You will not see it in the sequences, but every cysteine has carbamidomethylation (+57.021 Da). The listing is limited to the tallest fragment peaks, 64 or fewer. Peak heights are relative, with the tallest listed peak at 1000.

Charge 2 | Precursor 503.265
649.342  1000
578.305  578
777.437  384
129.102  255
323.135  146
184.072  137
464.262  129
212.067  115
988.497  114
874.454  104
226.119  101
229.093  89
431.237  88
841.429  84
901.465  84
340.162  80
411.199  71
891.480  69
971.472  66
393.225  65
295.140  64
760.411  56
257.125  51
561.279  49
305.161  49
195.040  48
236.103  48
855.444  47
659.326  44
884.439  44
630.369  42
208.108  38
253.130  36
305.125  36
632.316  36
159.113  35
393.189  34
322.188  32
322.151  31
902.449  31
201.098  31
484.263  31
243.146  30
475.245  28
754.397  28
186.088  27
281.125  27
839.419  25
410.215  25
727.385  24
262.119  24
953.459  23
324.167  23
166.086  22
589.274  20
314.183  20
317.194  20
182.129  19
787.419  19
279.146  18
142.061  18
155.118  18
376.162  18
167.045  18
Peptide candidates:
1. NNKANAARF 99%
Mods: none; Calculated mass: 1004.5152 Da; Cleavages seen: 8 of 8; Protein match: DUF1014-domain-containing protein (CELE_Y41D4B.11, Q95Y11); Location: 22-30; Species: Caenorhabditis elegans
Fragment matches:
166.09	y1
322.19	y2
393.23	y3
464.26	y4
578.31	y5
649.34	y6
777.44	y7
891.48	y8
229.09	b2
305.16	y2-NH3
561.28	y5-NH3
632.32	y6-NH3
760.41	y7-NH3
874.45	y8-NH3
212.07	b2-NH3
340.16	b3-NH3
410.22	b4-H2O
411.20	b4-NH3
201.10	a2
186.09	internal AN
243.15	internal NK
257.13	internal ANA
314.18	internal NKA

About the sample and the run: Sample source (organism): Caenorhabditis elegans. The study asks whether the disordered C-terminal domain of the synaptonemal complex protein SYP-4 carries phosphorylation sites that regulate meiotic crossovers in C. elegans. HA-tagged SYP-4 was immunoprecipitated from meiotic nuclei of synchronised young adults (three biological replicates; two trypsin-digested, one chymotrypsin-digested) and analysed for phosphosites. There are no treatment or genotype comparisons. Sample details: strain: syp-4::ha(ie29); gfp::cosa-1(meIs8); genotype: HA-tagged SYP-4, GFP-tagged COSA-1; material: meiotic nuclei from germline; time: young adult (48 hours after L1); medium: peptone-enriched nematode growth medium with E. coli OP50; treatment: bait: anti-HA antibody (SYP-4::HA); extract: anti-HA immunoprecipitation, in-gel digestion. Proteins were cut into peptides with chymotrypsin.